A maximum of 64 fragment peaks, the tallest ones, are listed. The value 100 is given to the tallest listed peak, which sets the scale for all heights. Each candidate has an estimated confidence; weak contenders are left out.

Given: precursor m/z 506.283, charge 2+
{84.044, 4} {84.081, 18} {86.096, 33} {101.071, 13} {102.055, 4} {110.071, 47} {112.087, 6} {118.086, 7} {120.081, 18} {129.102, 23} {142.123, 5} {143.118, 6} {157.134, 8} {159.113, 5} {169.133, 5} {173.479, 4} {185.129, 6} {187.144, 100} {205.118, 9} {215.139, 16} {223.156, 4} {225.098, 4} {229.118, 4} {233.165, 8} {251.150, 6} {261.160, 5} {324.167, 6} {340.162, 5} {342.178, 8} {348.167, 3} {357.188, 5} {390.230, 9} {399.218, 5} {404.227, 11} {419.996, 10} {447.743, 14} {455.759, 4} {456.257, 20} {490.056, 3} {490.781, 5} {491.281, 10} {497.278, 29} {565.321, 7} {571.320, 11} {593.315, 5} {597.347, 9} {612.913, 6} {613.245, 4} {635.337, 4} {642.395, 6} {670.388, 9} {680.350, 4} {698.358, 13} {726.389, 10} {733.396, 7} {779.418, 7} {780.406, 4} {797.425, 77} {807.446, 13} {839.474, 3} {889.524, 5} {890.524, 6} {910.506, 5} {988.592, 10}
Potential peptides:
1) TLAERVHSV (near certain, 99%)
Intensity explained: 67%; Bonds covered: 8 of 8; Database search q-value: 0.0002; Protein match: Ankyrin repeat and BTB/POZ domain-containing protein 2 (ABTB2, Q8N961); Location: 1011-1019; Order taken from the database: none
Assigned peaks:
{84.044, 4} [immonium E-H2O] {84.081, 18} [unknown] {86.096, 33} [immonium L/I] {101.071, 13} [unknown] {102.055, 4} [immonium E] {110.071, 47} [immonium H] {112.087, 6} [immonium R-NH3] {118.086, 7} [y1] {120.081, 18} [unknown] {129.102, 23} [unknown] {142.123, 5} [unknown] {143.118, 6} [unknown] {157.134, 8} [int LA-CO] {159.113, 5} [unknown] {169.133, 5} [unknown] {173.479, 4} [unknown] {185.129, 6} [int LA] {187.144, 100} [a2] {205.118, 9} [y2] {215.139, 16} [b2] {223.156, 4} [unknown] {225.098, 4} [int HS] {229.118, 4} [unknown] {233.165, 8} [unknown] {251.150, 6} [unknown] {261.160, 5} [unknown] {324.167, 6} [y3-H2O] {340.162, 5} [unknown] {342.178, 8} [y3] {348.167, 3} [unknown] {357.188, 5} [int AER] {390.230, 9} [unknown] {399.218, 5} [y7++] {404.227, 11} [b7++] {419.996, 10} [unknown] {447.743, 14} [b8++] {455.759, 4} [y8++] {456.257, 20} [int AERV] {490.056, 3} [unknown] {490.781, 5} [unknown] {491.281, 10} [unknown] {497.278, 29} [precursor-H2O++] {565.321, 7} [unknown] {571.320, 11} [b5] {593.315, 5} [unknown] {597.347, 9} [y5] {612.913, 6} [unknown] {613.245, 4} [unknown] {635.337, 4} [unknown] {642.395, 6} [a6] {670.388, 9} [b6] {680.350, 4} [unknown] {698.358, 13} [unknown] {726.389, 10} [y6] {733.396, 7} [unknown] {779.418, 7} [y7-H2O] {780.406, 4} [y7-NH3] {797.425, 77} [y7] {807.446, 13} [b7] {839.474, 3} [unknown] {889.524, 5} [unknown] {890.524, 6} [unknown] {910.506, 5} [y8] {988.592, 10} [unknown]

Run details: Biological source: Homo sapiens. Sample conditions: run type: fraction series; strain: SK-N-MC expressing HLA-A*02:01; material: cells; health: Ewing sarcoma; treatment: interferon gamma; dose: 100 IU/mL; time: 24 h; extract: HLA class I peptides (bb7.2 immunoprecipitation); fraction: 3. No digest: the peptides were measured without adding a protease. Fragmentation by HCD; spectra measured on Orbitrap Fusion.